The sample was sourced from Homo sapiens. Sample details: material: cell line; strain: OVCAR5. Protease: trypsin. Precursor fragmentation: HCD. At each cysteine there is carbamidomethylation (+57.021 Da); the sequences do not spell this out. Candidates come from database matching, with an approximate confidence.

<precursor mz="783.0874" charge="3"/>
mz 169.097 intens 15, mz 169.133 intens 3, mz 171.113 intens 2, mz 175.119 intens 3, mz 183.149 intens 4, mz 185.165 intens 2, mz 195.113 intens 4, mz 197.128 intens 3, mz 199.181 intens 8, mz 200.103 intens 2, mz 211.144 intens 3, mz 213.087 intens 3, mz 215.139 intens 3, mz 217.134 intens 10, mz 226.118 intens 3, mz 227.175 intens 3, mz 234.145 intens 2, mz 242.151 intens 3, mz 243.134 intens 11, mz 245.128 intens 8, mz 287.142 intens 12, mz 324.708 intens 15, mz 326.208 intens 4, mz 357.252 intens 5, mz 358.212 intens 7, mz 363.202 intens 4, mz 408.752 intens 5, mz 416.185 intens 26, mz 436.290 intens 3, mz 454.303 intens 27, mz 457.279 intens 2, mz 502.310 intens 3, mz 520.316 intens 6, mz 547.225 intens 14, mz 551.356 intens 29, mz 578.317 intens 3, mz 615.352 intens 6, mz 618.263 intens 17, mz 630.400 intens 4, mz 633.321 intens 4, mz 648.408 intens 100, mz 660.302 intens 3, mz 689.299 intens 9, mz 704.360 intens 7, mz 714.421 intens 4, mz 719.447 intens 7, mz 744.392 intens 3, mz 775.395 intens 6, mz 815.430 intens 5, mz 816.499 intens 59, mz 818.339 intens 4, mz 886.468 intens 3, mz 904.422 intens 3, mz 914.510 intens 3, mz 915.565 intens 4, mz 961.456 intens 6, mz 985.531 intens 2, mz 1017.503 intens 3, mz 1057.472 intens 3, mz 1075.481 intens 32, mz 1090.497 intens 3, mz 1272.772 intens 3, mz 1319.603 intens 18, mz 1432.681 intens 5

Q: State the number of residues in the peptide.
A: It contains 21 residues.

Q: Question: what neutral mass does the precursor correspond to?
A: It is 2346.240 Da, since (m/z − 1.00728) × 3 gives that value.

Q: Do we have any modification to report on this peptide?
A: Yes, the following: acetylation on the N-terminus.

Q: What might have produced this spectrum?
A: [Acetyl]-MIEMAAEKEPFLVPAPPPPLK (almost certain)

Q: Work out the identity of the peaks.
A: 357.252 (y3); 454.303 (y4); 551.356 (y5); 648.408 (y6); 324.708 (y6^2); 719.447 (y7); 816.499 (y8); 408.752 (y8^2); 915.565 (y9); 1272.772 (y12); 287.142 (b2); 416.185 (b3); 547.225 (b4); 618.263 (b5); 689.299 (b6); 818.339 (b7); 1075.481 (b9); 1319.603 (b11); 660.302 (b11^2); 1432.681 (b12); 436.290 (y4-18); 1057.472 (b9-18); 169.097 (PA internal); 169.133 (VP-28 internal); 183.149 (PL-28 internal); 195.113 (PP internal); 197.128 (VP internal); 211.144 (PL internal); 215.139 (IE-28 internal); 217.134 (PF-28 internal); 243.134 (IE internal); 245.128 (PF internal); 358.212 (PFL internal); 363.202 (PAPP internal); 457.279 (PFLV internal)

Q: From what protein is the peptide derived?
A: 7SK snRNA methylphosphate capping enzyme (MEPCE, Q7L2J0), residues 1 to 21.

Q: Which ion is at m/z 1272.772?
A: The identity of the m/z 1272.772 peak is y12: the last 12 residues (PFLVPAPPPPLK), charge 1+.

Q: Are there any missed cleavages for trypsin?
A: The number of missed sites is 1: after K8.